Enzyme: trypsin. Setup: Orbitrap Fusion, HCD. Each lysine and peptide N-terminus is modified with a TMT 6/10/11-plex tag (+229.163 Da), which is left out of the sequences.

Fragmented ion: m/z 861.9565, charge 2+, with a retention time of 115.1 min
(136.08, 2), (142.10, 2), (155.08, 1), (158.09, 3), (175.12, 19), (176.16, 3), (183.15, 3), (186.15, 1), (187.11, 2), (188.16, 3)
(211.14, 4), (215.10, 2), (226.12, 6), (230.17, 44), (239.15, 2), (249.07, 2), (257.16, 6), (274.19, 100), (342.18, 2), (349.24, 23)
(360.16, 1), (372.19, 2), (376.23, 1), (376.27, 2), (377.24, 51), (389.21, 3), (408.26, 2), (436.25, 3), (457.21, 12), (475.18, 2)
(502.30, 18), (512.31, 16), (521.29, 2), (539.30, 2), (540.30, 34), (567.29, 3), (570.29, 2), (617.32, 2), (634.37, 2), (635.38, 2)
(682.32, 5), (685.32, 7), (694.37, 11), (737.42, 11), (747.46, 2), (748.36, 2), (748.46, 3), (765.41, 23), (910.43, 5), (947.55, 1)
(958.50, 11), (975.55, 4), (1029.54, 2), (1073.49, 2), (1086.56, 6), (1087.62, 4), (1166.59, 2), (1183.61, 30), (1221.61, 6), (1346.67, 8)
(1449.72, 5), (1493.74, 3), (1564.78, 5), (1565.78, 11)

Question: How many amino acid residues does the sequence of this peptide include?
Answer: 13 residues.

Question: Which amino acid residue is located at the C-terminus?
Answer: Arginine, i.e. R.

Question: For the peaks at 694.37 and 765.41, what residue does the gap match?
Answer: The observed gap, 71.04, agrees with the residue mass of alanine (A), 71.04.

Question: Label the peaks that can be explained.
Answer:
175.12,y1 +R
274.19,y2 +V
389.21,y3 +D
502.30,y4 +I
617.32,y5 +D
748.36,y6 +M
958.50,y8 +PL
1029.54,y9 +A
1086.56,y10 +G
1183.61,y11 +P
1346.67,y12 +Y
377.24,b1 +F
540.30,b2 +Y
694.37,b4 +PG
765.41,b5 +A
975.55,b7 +PL
1221.61,b9 +MD
1449.72,b11 +ID
158.09,y1-NH3
257.16,y2-NH3
372.19,y3-NH3
1166.59,y11-NH3
349.24,a1
512.31,a2
737.42,a5
947.55,a7
155.08,int PG
183.15,int PL-CO
187.11,int DV-CO
211.14,int PL
215.10,int DV
226.12,int PGA
342.18,int PLM
360.16,int LMD
436.25,int PGAPL
457.21,int PLMD
475.18,int MDID
567.29,int PGAPLM
570.29,int PLMDI
685.32,int PLMDID
136.08,imm. Y
230.17,intact tag

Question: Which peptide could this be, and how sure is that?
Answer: FYPGAPLMDIDVR (very strong)

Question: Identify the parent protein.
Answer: GH12395p (CG17837, Q95SN8), residues 230 to 242.

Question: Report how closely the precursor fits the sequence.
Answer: That is an error of -1.7 ppm, since the calculated m/z is 861.9580.